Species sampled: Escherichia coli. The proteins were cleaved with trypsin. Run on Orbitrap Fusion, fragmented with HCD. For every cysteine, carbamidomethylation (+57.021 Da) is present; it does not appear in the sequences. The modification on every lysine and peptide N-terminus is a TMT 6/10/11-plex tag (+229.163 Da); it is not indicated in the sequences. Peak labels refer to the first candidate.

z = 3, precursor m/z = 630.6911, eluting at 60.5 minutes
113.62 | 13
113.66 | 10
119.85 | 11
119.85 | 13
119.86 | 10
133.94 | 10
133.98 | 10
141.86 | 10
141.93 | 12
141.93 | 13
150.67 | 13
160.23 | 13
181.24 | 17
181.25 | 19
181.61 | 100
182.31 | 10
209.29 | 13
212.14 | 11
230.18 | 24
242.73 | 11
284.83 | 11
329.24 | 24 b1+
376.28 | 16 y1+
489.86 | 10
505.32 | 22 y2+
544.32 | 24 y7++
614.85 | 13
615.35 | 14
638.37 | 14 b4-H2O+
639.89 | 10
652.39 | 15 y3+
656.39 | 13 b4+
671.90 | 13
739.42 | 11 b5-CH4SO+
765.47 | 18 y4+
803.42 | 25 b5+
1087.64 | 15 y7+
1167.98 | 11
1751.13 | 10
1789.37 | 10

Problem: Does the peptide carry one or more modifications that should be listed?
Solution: Yes. Mods: oxidation on M5.

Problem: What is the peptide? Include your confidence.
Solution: VPETM[+15.9949]PPQLFEK - almost certain